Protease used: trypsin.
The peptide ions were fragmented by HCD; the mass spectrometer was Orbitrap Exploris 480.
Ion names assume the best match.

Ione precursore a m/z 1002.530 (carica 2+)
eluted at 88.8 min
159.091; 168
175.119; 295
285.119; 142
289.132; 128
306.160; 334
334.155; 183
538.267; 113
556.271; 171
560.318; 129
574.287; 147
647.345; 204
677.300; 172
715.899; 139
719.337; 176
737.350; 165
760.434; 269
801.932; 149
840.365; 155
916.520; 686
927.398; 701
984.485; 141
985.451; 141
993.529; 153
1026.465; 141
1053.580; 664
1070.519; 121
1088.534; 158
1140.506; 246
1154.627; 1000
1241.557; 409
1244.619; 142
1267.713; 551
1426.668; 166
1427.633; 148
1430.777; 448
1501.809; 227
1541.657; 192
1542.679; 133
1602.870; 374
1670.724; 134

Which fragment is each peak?
y1 +R 175.119
y6 560.318
y7 +S 647.345
y8 +L 760.434
y10 +GV 916.520
y11 +H 1053.580
y12 +T 1154.627
y13 +I 1267.713
y14 +Y 1430.777
y14²⁺ 715.899
y15 +A 1501.809
y16 +T 1602.870
y16²⁺ 801.932
b7 574.287
b8 +Y 737.350
b11 +ITH 1088.534
b13 +GV 1244.619
b4-H2O 285.119
b7-H2O 556.271
b8-H2O 719.337
b11-H2O 1070.519
parent-H2O²⁺ 993.529

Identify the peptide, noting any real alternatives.
  GASSVTAYITHGVLSGGAVTR, probability 0.99
Probably co-isolated: WFEDGQTNVSYNC(+57.02)IDR (2+), giving b2 334.155, y5 677.300, y6 840.365, y7 927.398, y8 1026.465, y9 1140.506, y10 1241.557, y13 1541.657